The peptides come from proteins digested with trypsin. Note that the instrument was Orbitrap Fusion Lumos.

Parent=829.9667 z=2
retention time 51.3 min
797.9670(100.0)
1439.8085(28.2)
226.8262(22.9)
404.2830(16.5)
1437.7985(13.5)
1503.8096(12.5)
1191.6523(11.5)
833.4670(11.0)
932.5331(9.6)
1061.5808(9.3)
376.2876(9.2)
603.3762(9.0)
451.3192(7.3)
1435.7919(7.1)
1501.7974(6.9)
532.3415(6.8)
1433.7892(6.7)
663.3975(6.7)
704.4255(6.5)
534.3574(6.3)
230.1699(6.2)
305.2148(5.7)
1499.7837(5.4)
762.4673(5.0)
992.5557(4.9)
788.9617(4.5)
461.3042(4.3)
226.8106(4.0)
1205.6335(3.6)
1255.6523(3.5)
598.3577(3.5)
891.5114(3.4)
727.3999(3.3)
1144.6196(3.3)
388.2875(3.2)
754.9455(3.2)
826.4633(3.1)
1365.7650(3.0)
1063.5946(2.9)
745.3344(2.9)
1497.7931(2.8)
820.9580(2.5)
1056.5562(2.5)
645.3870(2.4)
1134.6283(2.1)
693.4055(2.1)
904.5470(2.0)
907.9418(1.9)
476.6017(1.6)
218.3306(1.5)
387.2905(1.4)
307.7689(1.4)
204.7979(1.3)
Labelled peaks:
ion	m/z
y1	451.32
y2	598.36
y3	727.40
y4	826.46
y6	1056.56
y9	1255.65
b1	404.28
b2	461.30
b3	532.34
b4	603.38
b5	704.43
b6	833.47
b7	932.53
b8	1061.58
y2-64	534.36
y3-64	663.40
y4-64	762.47
y5-64	891.51
y6-64	992.56
y7-64	1063.59
y8-64	1134.63
y9-64	1191.65
b9-64	1144.62
a1	376.29
a7	904.55
p-64^2+	797.97
p-18^2+	820.96
whole tag	305.21
Hits:
- [TMTpro]-VGAATEVEM[Oxidation]K[TMTpro] (almost certain)
Monoisotopic mass: 1657.9206 Da
Mass error: -1.1 ppm
Intensity explained: 64%
Backbone bonds with an ion: 9 of 9
Precursor neutral mass: 1657.919 Da
Residues whose order the peaks leave open: none